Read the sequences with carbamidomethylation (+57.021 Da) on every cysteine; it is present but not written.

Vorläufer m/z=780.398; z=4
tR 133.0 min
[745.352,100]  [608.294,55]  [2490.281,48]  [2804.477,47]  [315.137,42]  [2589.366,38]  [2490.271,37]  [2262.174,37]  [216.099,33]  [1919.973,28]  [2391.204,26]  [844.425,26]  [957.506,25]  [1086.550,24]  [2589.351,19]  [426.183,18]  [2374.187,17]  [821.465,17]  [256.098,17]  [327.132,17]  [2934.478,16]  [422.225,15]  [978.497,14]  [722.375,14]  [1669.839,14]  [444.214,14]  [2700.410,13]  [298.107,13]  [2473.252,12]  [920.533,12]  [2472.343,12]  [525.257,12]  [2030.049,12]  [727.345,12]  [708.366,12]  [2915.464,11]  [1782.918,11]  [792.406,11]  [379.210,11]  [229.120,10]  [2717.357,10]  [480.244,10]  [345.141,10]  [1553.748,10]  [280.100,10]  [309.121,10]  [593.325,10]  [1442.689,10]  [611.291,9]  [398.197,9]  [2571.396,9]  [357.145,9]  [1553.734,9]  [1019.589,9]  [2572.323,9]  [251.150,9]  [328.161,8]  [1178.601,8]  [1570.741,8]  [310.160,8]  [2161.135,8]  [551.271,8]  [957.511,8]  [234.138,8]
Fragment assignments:
mz,ion
216.099,internal-SQ
229.120,internal-VE
251.150,internal-HL
298.107,b3-NH3
315.137,b3
327.132,internal-ESQ-H2O
345.141,internal-ESQ
379.210,internal-LQH
422.225,y4
444.214,internal-ESQV
551.271,y5
608.294,y6
611.291,b6-H2O
727.345,y7-H2O
745.352,y7
844.425,y8
957.506,y9
978.497,y26+++
1086.550,y10
1178.601,b21-H2O++
1442.689,y13
1553.734,y14-NH3
1570.741,y14
1669.839,y15
1782.918,y16
1919.973,y17
2030.049,y18-H2O
2161.135,y19
2262.174,y20
2374.187,b21
2391.204,y21
2473.252,y22-NH3
2490.271,y22
2572.323,y23-NH3
2589.351,y23
2700.410,y24-NH3
2717.357,y24
2804.477,y25
2915.464,y26-H2O
Peptide call: NAESQVVETLQHLVQNNQELVHGESTSK
Match probability: 99%
Also possible: n/a
Mods: none | Matched intensity: 70% | Residues the ladder does not order: N1-A2, L10-Q11, N16-Q18, S25-K28

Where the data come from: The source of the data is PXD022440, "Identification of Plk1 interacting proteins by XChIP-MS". Sample origin: Xenopus laevis. The study asks which chromatin-bound and nuclear proteins interact with Polo-like kinase 1 during unperturbed DNA replication in Xenopus egg extracts. Sperm nuclei replicated in extract for 15 or 60 minutes were cross-linked, their chromatin was sheared, and it was immunoprecipitated with anti-Plk1 or pre-immune control serum before shotgun proteomics. Recorded for this sample: material: chromatin immunoprecipitate from sperm nuclei replicated in egg extract; extract: formaldehyde cross-linked chromatin immunoprecipitation, in-gel tryptic digest. The sample was digested using trypsin. Instrument for these spectra: TripleTOF 4600.